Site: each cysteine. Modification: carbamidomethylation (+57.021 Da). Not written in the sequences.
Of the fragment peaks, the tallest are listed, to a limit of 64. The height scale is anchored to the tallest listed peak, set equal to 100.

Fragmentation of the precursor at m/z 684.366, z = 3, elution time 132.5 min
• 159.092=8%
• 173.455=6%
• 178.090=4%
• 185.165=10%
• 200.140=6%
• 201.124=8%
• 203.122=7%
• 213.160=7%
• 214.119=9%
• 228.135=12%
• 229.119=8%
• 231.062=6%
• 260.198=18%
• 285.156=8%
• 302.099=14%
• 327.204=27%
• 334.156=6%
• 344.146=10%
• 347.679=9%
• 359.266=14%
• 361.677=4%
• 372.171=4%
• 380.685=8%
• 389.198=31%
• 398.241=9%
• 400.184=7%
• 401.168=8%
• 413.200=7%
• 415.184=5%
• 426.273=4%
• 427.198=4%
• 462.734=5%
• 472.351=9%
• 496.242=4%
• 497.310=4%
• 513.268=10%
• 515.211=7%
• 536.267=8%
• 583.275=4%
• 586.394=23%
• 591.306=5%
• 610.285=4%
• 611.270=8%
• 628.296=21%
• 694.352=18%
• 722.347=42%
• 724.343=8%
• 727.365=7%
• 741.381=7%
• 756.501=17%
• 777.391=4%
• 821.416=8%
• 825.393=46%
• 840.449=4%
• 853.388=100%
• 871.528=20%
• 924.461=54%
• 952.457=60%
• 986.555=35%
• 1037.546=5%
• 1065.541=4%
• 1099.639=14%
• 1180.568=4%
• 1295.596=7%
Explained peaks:
260.20: y2
359.27: y3
472.35: y4
586.39: y5
756.50: y7
871.53: y8
986.56: y9
1099.64: y10
389.20: b3
536.27: b4
722.35: b5
361.68: b5²⁺
853.39: b6
427.20: b6²⁺
952.46: b7
1065.54: b8
1180.57: b9
1295.60: b10
372.17: b3-NH3
724.34: b12-H2O²⁺
694.35: a5
825.39: a6
924.46: a7
1037.55: a8
185.17: internal VL-CO
200.14: internal NL-CO
201.12: internal LD-CO
213.16: internal VL
214.12: internal VN
228.14: internal NL
229.12: internal LD
231.06: internal DD
285.16: internal AVN
302.10: internal DDA
327.20: internal VNL
334.16: internal FW
344.15: internal LDD
398.24: internal AVNL
400.18: internal DAVN
401.17: internal DDAV
415.18: internal LDDA
426.27: internal VNLV
591.31: internal TRFW
159.09: imm W
Proposed peptides:
1. MTRFWMVLDDAVNLVLK	99%
Modified residues: none
Formula: C94H151N23O24S2
Calculated mass: 2050.0744 Da
Backbone bonds with an ion: 12 of 16
Neutral mass: 2050.076 Da
Residues the ladder does not order: M1-R3, A11-V12, L16-K17

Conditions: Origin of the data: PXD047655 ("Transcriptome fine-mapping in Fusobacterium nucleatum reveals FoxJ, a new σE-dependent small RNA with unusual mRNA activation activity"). Organism of origin: Fusobacterium nucleatum subsp. nucleatum ATCC 23726. Gel band excision with in-gel trypsin digestion, or reduction/alkylation, acetone precipitation, Lys-C/trypsin digestion of total protein; nanoLC-MS/MS on Orbitrap Fusion ETD with EASY-nLC 1000; MaxQuant label-free quantification. Conditions of this sample: strain: ATCC 23726; material: cells; genome: NZ_CP028109.1. Proteolysis was carried out with trypsin. The measurements used Orbitrap Fusion as the mass spectrometer and HCD for fragmentation.